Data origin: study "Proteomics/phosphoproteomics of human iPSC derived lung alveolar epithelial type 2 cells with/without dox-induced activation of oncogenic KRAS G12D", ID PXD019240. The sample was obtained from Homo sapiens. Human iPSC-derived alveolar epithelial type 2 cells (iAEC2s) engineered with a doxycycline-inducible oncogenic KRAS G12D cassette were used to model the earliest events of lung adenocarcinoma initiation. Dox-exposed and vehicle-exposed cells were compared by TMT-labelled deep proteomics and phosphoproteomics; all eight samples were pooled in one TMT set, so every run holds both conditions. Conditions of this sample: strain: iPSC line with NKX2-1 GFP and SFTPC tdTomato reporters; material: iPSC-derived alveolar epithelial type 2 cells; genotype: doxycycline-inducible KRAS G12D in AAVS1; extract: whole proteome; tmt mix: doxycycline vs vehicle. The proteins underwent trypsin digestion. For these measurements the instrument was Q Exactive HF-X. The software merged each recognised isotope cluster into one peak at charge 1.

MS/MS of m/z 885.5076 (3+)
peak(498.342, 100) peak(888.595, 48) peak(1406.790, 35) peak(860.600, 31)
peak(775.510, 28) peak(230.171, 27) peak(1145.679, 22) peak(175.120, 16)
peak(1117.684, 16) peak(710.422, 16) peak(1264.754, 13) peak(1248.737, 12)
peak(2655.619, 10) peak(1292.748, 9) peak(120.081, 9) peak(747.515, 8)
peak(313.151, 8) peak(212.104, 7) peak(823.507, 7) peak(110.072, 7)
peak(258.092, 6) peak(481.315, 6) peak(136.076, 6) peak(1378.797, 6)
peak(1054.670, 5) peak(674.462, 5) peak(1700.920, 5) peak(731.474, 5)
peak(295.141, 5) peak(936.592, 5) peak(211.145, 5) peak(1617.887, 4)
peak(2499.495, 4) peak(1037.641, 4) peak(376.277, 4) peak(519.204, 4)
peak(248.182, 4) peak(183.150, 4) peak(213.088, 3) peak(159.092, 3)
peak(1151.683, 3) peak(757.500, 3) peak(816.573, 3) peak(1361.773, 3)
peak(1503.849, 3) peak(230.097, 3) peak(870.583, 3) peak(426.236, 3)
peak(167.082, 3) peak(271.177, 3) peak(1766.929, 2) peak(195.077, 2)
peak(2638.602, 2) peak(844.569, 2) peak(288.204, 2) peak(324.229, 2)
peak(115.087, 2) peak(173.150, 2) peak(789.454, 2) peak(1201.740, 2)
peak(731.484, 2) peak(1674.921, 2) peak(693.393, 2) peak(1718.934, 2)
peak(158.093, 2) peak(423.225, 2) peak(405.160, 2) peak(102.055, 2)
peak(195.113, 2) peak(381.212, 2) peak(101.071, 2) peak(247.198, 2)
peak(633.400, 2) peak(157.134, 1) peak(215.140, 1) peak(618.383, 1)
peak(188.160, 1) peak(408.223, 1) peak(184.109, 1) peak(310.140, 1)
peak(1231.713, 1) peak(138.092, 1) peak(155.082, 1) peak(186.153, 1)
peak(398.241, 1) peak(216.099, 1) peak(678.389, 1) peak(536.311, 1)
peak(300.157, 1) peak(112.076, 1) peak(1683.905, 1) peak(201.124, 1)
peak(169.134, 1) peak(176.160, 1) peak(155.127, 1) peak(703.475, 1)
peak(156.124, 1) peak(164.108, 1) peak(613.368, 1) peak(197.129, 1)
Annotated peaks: 175.120 (y1 +R) | 288.204 (y2 +L) | 498.342 (y4 +PL) | 613.368 (y5 +D) | 710.422 (y6 +P) | 823.507 (y7 +L) | 936.592 (y8 +L) | 1037.641 (y9 +T) | 1151.683 (y10 +N) | 1248.737 (y11 +P) | 1766.929 (y15) | 674.462 (b2 +[+229.1629]-SK[+229.1629]) | 775.510 (b3 +T) | 888.595 (b4 +I) | 1145.679 (b6 +PC[+57.0215]) | 1292.748 (b7 +F) | 1406.790 (b8 +N) | 1503.849 (b9 +P) | 1617.887 (b10 +N) | 1718.934 (b11 +T) | 158.093 (y1-NH3) | 271.177 (y2-NH3) | 481.315 (y4-NH3) | 693.393 (y6-NH3) | 1231.713 (y11-NH3) | 757.500 (b3-H2O) | 870.583 (b4-H2O) | 1700.920 (b11-H2O) | 747.515 (a3) | 860.600 (a4) | 1117.684 (a6) | 1264.754 (a7) | 1378.797 (a8) | 183.150 (internal-IP-CO) | 184.109 (internal-NP-CO) | 197.129 (internal-TI-H2O) | 211.145 (internal-IP) | 212.104 (internal-NP) | 213.088 (internal-PD) | 215.140 (internal-TI) | 216.099 (internal-NT) | 230.097 (internal-PC[+57.0215]-CO) | 258.092 (internal-PC[+57.0215]) | 295.141 (internal-PNT-H2O) | 310.140 (internal-PDP) | 313.151 (internal-PNT) | 324.229 (internal-LLP) | 405.160 (internal-PC[+57.0215]F) | 423.225 (internal-LPDP) | 426.236 (internal-PNTL) | 519.204 (internal-PC[+57.0215]FN) | 536.311 (internal-PDPLL) | 120.081 (imm F) | 230.171 (tag ion)
Top candidate: [+229.1629]-SK[+229.1629]TIPC[+57.0215]FNPNTLLPDPLLR
How sure: 0.99
Modifications: a TMT 6/10/11-plex tag on the N-terminus, a TMT 6/10/11-plex tag on K2 and carbamidomethylation on C6; Theoretical neutral mass: 2653.5031 Da; Explained intensity: 83%; Cleavages seen: 15 of 18; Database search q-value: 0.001